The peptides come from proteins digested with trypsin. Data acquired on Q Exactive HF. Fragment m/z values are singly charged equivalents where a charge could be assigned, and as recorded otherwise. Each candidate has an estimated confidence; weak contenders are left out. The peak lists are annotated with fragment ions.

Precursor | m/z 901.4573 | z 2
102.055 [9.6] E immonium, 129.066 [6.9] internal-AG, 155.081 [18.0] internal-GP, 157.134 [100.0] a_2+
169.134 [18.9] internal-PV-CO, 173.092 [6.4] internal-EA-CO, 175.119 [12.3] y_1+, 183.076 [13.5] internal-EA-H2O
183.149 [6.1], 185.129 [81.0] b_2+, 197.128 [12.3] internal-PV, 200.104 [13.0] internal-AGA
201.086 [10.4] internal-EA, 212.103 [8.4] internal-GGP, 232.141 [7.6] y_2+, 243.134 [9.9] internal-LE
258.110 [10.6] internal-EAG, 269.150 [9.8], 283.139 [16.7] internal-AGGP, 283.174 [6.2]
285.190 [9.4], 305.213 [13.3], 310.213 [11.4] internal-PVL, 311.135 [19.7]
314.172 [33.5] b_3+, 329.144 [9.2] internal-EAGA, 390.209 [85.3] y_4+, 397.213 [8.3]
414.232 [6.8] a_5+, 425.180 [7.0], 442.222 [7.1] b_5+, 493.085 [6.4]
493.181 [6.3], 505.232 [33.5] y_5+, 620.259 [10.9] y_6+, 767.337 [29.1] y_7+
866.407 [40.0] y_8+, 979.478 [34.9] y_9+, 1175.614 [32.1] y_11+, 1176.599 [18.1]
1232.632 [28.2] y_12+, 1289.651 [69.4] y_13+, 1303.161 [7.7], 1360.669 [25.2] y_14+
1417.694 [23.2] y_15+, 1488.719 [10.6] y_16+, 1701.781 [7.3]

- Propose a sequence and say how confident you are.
  * ALEAGAGGPVLVFDDGTGR [0.99]

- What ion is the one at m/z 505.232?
  The identity of the m/z 505.232 peak is y_5+: the last 5 residues (DGTGR), charge 1+.

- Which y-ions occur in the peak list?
  y1, y2, y4, y5, y6, y7, y8, y9, y11, y12, y13, y14, y15 and y16.

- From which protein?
  DUF2239 family protein (H16_A1930, Q0KAE0), residues 33 to 51.

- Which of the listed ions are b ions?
  b2, b3 and b5.